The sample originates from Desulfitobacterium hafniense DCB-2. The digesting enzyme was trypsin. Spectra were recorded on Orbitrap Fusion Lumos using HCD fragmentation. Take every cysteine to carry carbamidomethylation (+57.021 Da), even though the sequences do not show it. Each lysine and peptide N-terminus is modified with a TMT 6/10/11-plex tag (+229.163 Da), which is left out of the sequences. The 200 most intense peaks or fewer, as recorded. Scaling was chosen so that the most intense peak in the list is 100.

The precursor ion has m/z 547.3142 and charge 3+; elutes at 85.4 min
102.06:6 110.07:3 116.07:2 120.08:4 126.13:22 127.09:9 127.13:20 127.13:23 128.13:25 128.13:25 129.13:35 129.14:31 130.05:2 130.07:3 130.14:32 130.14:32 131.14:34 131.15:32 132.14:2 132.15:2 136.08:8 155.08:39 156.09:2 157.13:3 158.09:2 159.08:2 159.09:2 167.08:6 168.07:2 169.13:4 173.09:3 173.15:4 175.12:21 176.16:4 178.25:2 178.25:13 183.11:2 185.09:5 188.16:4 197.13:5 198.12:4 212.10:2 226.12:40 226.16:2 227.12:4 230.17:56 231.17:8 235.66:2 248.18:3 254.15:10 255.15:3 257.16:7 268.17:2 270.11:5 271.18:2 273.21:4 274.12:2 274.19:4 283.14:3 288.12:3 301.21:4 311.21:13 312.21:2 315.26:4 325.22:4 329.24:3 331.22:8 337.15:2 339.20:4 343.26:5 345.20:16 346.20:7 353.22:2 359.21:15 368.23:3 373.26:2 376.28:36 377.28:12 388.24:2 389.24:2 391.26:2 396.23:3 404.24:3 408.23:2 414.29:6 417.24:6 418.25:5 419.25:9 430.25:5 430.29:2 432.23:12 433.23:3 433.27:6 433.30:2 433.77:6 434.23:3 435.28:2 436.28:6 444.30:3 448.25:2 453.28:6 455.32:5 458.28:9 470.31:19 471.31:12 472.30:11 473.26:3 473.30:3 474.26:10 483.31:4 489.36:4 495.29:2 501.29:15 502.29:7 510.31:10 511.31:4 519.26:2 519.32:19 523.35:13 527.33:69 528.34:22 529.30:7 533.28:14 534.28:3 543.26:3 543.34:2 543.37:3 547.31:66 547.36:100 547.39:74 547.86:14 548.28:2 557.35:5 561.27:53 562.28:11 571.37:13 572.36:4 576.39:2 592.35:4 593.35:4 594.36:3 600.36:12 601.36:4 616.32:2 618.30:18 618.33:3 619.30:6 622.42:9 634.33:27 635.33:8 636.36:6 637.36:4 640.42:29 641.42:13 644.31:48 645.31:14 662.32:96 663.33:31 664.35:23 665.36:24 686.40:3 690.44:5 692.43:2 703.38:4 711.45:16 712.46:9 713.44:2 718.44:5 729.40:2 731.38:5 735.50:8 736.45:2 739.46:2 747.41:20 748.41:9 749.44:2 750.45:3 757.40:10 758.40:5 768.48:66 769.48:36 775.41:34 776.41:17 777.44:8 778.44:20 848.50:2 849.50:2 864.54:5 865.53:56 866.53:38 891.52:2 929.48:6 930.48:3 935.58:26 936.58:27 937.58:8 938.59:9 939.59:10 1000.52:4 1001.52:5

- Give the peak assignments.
  y1 175.12, y2 274.19, y3 373.26, y4 470.31, y4++ 235.66, y5 527.33, y6 640.42, y7 711.45, y8 768.48, y9 865.53, y9++ 433.27, b1 345.20, b2 432.23, b3 561.27, b4 662.32, b5 775.41, b7 929.48, b8 1000.52, y1-NH3 158.09, y2-NH3 257.16, y4-NH3 453.28, y5-NH3 510.31, y9-NH3 848.50, b3-H2O 543.26, b4-H2O 644.31, b5-H2O 757.40, a2 404.24, a3 533.28, a4 634.33, a5 747.41, precursor+++ 547.31, int PG-CO 127.09, int PG 155.08, int PV-CO 169.13, int PV 197.13, int PGA 226.12, int GPV 254.15, int LPG 268.17, int LPGA 339.20, int GPVV 353.22, int PGAIG 396.23, Imm-E 102.06, cleaved tag 230.17, reporter 126.13, reporter 127.13, reporter 127.13, reporter 128.13, reporter 128.13, reporter 129.13, reporter 129.14, reporter 130.14, reporter 130.14, reporter 131.14, reporter 131.15, reporter 13C 132.14, reporter 13C 132.15, int PG 13C 156.09, int PGA 13C 227.12, cleaved tag 13C 231.17, b1 13C 346.20, b2 13C 433.23, y9++ 13C 433.77, y4 13C 471.31, y5-NH3 13C 511.31, y5 13C 528.34, a3 13C 534.28, b3 13C 562.28, a4 13C 635.33, y6 13C 641.42, b4-H2O 13C 645.31, b4 13C 663.33, y7 13C 712.46, a5 13C 748.41, b5-H2O 13C 758.40, y8 13C 769.48, b5 13C 776.41, y9 13C 866.53, b7 13C 930.48, b8 13C 1001.52

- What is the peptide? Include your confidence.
  DSETLPGAIGPVVR (secure)

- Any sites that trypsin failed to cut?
  None.

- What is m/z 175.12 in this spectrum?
  The peak at m/z 175.12 comes from y1, that is, the last residue (R), charge 1+.

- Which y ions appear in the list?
  y1, y2, y3, y4, y5, y6, y7, y8 and y9.